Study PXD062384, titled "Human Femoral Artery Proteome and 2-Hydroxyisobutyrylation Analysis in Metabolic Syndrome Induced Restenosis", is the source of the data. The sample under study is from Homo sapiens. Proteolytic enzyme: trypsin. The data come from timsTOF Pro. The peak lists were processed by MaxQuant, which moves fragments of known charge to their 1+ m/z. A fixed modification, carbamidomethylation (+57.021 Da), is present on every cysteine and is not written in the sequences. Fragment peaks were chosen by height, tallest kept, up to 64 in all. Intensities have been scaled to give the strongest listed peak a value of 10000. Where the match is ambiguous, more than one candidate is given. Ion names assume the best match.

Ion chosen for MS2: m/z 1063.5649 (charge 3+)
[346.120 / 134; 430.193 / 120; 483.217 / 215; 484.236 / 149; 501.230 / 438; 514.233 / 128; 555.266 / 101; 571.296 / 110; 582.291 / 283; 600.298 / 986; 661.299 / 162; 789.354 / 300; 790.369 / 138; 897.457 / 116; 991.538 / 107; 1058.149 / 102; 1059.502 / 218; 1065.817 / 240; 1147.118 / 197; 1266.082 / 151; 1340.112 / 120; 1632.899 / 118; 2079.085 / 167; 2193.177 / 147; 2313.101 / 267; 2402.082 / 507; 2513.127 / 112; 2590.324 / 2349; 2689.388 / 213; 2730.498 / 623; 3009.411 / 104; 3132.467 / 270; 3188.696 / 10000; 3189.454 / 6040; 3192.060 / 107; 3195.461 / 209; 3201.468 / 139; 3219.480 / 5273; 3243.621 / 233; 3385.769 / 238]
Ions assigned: -
Match: unknown
Measured neutral mass: 3187.673 Da